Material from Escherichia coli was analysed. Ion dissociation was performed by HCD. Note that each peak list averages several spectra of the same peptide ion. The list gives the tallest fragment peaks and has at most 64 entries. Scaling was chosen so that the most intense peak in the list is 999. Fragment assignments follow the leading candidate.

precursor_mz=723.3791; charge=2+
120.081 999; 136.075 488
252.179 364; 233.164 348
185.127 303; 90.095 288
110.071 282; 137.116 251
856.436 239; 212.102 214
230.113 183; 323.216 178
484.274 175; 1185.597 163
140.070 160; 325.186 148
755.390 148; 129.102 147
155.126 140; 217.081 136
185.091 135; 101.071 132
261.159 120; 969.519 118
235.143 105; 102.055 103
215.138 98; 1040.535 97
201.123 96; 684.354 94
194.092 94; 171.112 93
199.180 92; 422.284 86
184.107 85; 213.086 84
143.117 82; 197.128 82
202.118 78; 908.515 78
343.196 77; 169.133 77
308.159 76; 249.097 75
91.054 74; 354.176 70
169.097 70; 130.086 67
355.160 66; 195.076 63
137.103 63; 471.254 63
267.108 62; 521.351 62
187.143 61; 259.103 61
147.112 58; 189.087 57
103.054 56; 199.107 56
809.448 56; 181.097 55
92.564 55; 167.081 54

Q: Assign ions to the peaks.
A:
102.055: Imm-E
120.081: Imm-F
185.127: y(1)
233.164: a(2)
261.159: b(2)
484.274: y(4)
684.354: y(6)
755.390: y(7)
856.436: y(8)
969.519: y(9)
1185.597: y(11)

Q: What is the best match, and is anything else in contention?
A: FLSELTAAEGLER[Label:13C(6)15N(4)]
How sure: 99%

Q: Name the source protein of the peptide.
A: 2-oxoglutarate dehydrogenase E1 component (sucA, P0AFG3), residues 203 to 215.

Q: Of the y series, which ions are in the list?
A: y1, y4, y6, y7, y8, y9 and y11.

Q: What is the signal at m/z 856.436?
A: The signal at m/z 856.436 corresponds to y(8), namely the last 8 residues (TAAEGLER), charge 1+.

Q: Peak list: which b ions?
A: b2.